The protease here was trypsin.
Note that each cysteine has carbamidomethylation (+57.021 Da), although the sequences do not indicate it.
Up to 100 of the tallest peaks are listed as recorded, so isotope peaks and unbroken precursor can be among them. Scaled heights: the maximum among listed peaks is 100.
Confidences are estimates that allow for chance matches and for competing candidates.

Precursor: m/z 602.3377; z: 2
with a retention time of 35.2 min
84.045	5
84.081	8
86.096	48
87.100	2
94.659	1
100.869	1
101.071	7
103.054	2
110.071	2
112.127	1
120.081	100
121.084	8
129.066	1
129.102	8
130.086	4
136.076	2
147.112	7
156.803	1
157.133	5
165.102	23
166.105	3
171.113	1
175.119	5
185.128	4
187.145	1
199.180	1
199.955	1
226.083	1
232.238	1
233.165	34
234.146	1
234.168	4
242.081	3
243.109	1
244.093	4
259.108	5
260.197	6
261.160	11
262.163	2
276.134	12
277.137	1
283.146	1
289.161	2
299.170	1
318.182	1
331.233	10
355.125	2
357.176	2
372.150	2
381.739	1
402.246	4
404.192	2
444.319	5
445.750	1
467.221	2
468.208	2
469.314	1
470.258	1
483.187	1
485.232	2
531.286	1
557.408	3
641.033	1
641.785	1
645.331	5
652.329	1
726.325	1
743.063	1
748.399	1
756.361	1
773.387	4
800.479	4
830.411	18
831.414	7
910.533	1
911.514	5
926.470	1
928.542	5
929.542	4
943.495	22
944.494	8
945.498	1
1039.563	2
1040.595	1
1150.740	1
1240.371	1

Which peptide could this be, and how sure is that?
FQQNEIIALK (99%)

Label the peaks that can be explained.
84.05 is imm. E-18 | 84.08 is imm. K-17 | 86.10 is imm. L/I | 87.10 is imm. L/I 13C | 101.07 is imm. Q | 120.08 is imm. F | 121.08 is imm. F 13C | 129.10 is y1-18 | 130.09 is y1-17 | 147.11 is y1 | 157.13 is internal IA-28 | 185.13 is internal IA | 226.08 is internal NE-18 | 243.11 is internal QN | 244.09 is internal NE | 259.11 is b2-17 | 260.20 is y2 | 276.13 is b2 | 277.14 is b2 13C | 331.23 is y3 | 357.18 is internal NEI | 372.15 is internal QNE | 404.19 is b3 | 444.32 is y4 | 470.26 is internal NEII | 485.23 is internal QNEI | 557.41 is y5 | 800.48 is y7 | 910.53 is y8-18 | 911.51 is y8-17 | 926.47 is b8-18 | 928.54 is y8 | 929.54 is y8 13C | 1039.56 is b9-18

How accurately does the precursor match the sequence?
From the calculated m/z, 602.3402, an error of -4.2 ppm follows.

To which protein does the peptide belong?
ABC transporter ATP-binding protein (HG562_02060, A0AAE7PEM3, Helicobacter pylori), residues 360 to 369; it is shared, with other genes numbering 35.